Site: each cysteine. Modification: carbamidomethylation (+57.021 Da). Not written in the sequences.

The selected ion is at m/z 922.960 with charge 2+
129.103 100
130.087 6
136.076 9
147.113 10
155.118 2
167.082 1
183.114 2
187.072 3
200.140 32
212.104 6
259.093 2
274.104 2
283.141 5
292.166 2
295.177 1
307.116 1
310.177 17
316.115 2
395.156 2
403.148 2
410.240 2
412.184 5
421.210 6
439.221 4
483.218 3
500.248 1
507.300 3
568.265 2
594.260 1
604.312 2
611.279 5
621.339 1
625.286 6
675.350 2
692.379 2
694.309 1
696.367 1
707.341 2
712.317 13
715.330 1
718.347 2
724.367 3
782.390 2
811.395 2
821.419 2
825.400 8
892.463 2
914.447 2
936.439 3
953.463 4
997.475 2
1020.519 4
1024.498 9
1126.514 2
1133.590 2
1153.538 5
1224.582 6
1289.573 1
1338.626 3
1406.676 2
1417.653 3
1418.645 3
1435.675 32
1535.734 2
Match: [Gln->pyro-Glu]-QVAKPNAEAQLSGEEYK, confident
PTMs: cyclisation to pyroglutamate on the N-terminus | Elemental formula: C80H125N21O29 | Theoretical neutral mass: 1843.8952 Da | Explained intensity: 92% | Cleavages seen: 14 of 16 | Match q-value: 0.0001 | Organism: Kuenenia stuttgartiensis | Observed mass: 1843.905 Da
Ion assignments: y1-H2O at 129.103 | y1-NH3 at 130.087 | imm(Y) at 136.076 | y1 at 147.113 | a2 at 183.114 | GE internal at 187.072 | AK internal at 200.140 | PN internal at 212.104 | EE internal at 259.093 | SGE internal at 274.104 | PNA internal at 283.141 | y2-H2O at 292.166 | y2 at 310.177 | GEE internal at 316.115 | SGEE internal at 403.148 | b4 at 410.240 | PNAE internal at 412.184 | y3-H2O at 421.210 | y3 at 439.221 | b5 at 507.300 | y4 at 568.265 | b6-NH3 at 604.312 | PNAEAQ internal at 611.279 | b6 at 621.339 | y5 at 625.286 | b7-NH3 at 675.350 | b7 at 692.379 | y6-H2O at 694.309 | y6 at 712.317 | y13++ at 718.347 | y14++ at 782.390 | b8 at 821.419 | y7 at 825.400 | b9 at 892.463 | precursor-NH3++ at 914.447 | y8-NH3 at 936.439 | y8 at 953.463 | b10 at 1020.519 | y9 at 1024.498 | b11 at 1133.590 | y10 at 1153.538 | y11 at 1224.582 | y12 at 1338.626 | y13-H2O at 1417.653 | y13-NH3 at 1418.645 | y13 at 1435.675 | b15 at 1535.734

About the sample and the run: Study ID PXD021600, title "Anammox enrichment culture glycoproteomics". The study's record names Candidatus Kuenenia stuttgartensis and Candidatus Brocadia sapporoensis. Recorded for this sample: material: enrichment culture biomass. Proteolysis was carried out with trypsin. The spectra come from Q Exactive, and fragmentation was by HCD.